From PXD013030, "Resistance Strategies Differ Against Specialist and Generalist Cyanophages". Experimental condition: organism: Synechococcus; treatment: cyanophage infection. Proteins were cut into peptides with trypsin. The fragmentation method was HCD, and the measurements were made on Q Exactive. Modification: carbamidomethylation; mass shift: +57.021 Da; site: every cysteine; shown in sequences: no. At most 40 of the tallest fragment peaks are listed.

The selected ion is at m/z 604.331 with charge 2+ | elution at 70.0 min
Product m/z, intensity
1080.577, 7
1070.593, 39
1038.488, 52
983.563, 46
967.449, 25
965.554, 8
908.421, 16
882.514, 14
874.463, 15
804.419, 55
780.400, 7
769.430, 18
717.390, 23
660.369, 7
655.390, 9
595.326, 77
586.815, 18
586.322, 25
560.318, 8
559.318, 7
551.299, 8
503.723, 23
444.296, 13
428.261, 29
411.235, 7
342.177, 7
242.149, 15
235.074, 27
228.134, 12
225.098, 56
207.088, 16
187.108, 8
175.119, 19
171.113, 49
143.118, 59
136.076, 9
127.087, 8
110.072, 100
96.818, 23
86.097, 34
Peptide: HSTINNLPVGR (confident)
Formula: C51H86N18O16 | Theoretical neutral mass: 1206.6469 Da | Bonds covered: 7 of 10 | Neutral mass: 1206.647 Da | Peptide ends: one end was not made by the enzyme | Order not shown by the fragments: N6-L7, P8-G10
What each peak is: {"imm. L/I": 86.097, "imm. H": 110.072, "y1": 175.119, "b2-18": 207.088, "b2": 225.098, "int(IN)": 228.134, "int(INN)": 342.177, "y4-17": 411.235, "y4": 428.261, "parent-18^2+": 595.326, "y6": 655.390, "y7": 769.430, "b7": 780.400, "y8": 882.514, "y9-18": 965.554, "y9": 983.563, "y10": 1070.593}